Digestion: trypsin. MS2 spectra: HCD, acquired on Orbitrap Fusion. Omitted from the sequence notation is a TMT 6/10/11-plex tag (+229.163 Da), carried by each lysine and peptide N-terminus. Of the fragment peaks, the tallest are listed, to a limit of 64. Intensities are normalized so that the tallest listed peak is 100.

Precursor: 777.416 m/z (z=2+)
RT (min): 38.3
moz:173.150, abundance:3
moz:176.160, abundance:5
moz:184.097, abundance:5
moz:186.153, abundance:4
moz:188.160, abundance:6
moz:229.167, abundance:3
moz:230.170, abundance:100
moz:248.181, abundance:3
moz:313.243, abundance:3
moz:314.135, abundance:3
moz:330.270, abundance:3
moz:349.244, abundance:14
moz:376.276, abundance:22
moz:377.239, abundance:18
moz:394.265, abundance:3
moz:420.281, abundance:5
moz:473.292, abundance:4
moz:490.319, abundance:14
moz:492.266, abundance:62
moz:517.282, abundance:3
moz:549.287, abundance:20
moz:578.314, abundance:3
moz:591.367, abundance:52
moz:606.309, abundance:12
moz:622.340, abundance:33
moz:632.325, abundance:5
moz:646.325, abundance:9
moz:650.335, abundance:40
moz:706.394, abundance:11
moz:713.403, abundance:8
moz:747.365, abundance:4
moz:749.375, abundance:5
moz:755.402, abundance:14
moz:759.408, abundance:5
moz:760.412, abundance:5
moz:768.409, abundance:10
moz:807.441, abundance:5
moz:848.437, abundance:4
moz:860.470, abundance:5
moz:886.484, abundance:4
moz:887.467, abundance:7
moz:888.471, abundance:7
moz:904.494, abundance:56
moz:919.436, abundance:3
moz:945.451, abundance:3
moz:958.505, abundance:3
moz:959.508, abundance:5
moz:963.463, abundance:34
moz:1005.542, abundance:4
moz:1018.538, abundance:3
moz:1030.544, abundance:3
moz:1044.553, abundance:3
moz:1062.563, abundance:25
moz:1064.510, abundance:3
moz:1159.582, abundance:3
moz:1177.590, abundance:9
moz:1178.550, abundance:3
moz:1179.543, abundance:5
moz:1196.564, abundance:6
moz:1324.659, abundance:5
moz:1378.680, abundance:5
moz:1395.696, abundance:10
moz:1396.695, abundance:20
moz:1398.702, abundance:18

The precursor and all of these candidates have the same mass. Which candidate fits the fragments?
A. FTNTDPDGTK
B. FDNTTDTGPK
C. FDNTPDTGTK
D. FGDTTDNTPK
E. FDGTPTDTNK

Best fit: E

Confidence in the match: firm, 99%
Assignments:
ion	m/z
y(1)	376.276
y(2)	490.319
y(3)	591.367
y(4)	706.394
y(5)	807.441
y(6)	904.494
y(7)	1005.542
y(8)	1062.563
y(9)	1177.590
b(1)	377.239
b(2)	492.266
b(3)	549.287
b(4)	650.335
b(6)	848.437
b(7)	963.463
b(8)	1064.510
b(9)	1178.550
y(2)-NH3	473.292
y(6)-H2O	886.484
y(6)-NH3	887.467
y(8)-H2O	1044.553
y(9)-H2O	1159.582
b(4)-H2O	632.325
b(7)-H2O	945.451
a(1)	349.244
a(4)	622.340
precursor-H2O²⁺	768.409
internal PTD	314.135
cleaved tag	230.170
y(6)-NH3+i	888.471